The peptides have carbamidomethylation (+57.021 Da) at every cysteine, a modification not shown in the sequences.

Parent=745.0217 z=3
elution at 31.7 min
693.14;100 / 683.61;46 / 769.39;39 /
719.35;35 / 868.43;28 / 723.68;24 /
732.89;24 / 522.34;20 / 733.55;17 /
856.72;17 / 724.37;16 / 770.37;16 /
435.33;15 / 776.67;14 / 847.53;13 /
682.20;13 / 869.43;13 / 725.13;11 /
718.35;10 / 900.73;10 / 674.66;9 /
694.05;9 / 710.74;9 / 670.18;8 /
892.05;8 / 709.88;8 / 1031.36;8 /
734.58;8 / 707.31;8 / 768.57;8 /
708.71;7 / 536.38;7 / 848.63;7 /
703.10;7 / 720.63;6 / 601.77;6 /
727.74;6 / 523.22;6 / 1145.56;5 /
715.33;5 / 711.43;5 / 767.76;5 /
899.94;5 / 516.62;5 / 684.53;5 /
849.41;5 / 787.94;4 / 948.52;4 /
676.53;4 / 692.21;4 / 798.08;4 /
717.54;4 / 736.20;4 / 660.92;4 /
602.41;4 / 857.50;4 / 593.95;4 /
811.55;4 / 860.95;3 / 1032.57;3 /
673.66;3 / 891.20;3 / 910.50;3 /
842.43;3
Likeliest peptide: SIHFFQSAGLNYVSCSPYR
Estimated confidence: 99%
Molecular formula: C101H145N27O29S | Calculated monoisotopic mass: 2232.0422 Da | Share of listed intensity explained: 36% | Backbone bonds with an ion: 6 of 18 | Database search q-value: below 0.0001 | Measured neutral mass: 2232.043 Da
Peaks accounted for: {"435.33": "y3", "522.34": "y4", "523.22": "y4 M+1", "683.61": "b12++", "732.89": "b13++", "769.39": "y6", "770.37": "y6 M+1", "776.67": "b14++", "847.53": "b7 or b15-H2O++", "856.72": "b15++", "868.43": "y7", "869.43": "y7 M+1", "899.94": "b16++", "1145.56": "y9"}

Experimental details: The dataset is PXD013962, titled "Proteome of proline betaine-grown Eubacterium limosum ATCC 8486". The sample comes from Eubacterium limosum. Sample details: strain: ATCC 8486; material: cells; medium: defined medium with 50 mM proline betaine; treatment: growth substrate proline betaine. Digest: trypsin. MS/MS acquired on Orbitrap Fusion. Fragment tolerance: 0.5 m/z.